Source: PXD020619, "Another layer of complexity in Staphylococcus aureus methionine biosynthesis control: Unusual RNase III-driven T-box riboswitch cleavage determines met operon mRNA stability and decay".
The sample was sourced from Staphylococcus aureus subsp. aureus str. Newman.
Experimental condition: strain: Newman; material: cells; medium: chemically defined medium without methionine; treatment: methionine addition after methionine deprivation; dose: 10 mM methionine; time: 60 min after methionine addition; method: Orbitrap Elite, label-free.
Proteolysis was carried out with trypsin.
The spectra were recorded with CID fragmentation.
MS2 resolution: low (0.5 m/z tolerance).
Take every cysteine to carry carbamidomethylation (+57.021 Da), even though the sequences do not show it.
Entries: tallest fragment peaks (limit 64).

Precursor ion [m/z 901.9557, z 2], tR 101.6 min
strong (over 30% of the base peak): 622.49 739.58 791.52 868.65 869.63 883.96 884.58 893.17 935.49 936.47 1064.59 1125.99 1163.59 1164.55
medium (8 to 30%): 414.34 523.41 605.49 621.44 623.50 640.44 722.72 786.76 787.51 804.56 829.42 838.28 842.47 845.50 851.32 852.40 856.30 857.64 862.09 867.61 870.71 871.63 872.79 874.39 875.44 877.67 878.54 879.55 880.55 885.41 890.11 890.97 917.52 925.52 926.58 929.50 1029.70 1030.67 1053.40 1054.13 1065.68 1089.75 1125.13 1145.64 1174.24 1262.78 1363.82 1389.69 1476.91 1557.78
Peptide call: unknown